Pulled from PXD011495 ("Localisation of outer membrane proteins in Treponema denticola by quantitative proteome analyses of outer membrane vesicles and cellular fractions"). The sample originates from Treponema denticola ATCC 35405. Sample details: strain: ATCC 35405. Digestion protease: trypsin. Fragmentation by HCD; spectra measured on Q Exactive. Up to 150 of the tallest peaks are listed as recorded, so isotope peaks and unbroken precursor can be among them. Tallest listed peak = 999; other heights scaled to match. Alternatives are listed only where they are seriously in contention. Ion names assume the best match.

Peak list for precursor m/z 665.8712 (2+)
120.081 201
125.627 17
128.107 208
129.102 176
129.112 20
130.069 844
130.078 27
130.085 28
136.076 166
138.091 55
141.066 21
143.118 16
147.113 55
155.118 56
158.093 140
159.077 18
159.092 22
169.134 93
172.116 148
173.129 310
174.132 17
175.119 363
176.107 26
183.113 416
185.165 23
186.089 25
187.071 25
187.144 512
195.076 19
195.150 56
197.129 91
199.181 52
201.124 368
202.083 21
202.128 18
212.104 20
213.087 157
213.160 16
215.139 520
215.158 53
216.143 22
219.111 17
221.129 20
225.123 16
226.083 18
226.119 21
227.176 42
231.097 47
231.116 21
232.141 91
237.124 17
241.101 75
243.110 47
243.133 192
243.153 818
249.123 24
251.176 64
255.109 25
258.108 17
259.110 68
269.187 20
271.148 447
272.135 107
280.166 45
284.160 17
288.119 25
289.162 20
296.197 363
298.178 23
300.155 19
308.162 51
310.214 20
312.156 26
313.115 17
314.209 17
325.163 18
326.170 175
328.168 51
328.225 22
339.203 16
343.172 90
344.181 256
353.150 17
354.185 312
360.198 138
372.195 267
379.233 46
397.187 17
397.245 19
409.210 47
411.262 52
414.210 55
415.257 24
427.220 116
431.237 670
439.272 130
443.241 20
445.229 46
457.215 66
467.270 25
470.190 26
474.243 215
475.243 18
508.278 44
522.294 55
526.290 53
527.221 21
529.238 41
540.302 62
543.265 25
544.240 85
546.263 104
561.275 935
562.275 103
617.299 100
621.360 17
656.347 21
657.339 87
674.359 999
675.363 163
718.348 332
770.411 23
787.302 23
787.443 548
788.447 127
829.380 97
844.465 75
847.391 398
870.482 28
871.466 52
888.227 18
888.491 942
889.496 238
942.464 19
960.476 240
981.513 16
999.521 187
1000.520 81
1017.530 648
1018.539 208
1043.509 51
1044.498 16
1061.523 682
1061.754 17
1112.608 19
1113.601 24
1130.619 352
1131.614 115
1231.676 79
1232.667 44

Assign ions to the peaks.
mz,ion
175.119,y1
232.141,y2
360.198,y3
474.243,y4
561.275,y5
674.359,y6
787.443,y7
888.491,y8
1017.530,y9
1130.619,y10
1231.676,y11
201.124,b2
314.209,b3
158.093,y1-NH3
343.172,y3-NH3
457.215,y4-NH3
543.265,y5-H2O
656.347,y6-H2O
657.339,y6-NH3
770.411,y7-NH3
870.482,y8-H2O
871.466,y8-NH3
999.521,y9-H2O
1112.608,y10-H2O
1113.601,y10-NH3
183.113,b2-H2O
296.197,b3-H2O
526.290,b5-H2O
173.129,a2
186.089,internal QG
187.144,internal TL-CO
197.129,internal TL-H2O
199.181,internal LL-CO
202.083,internal SN
213.087,internal ET-H2O
215.139,internal TL
225.123,internal LE-H2O
227.176,internal LL
231.097,internal ET
243.110,internal NQ
243.133,internal LE
310.214,internal TLL-H2O
326.170,internal TLE-H2O
328.225,internal TLL
344.181,internal TLE
415.257,internal TLLS
445.229,internal TLET
174.132,a2 13C
202.128,b2 13C
216.143,internal TL 13C
475.243,y4 13C
562.275,y5 13C
675.363,y6 13C
788.447,y7 13C
889.496,y8 13C
1000.520,y9-H2O 13C
1018.539,y9 13C
1131.614,y10 13C

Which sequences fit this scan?
VTLETLLSNQGR - 99%

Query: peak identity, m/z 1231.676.
The ion observed at m/z 1231.676 is y11. It represents the last 11 residues (TLETLLSNQGR), charge 1+.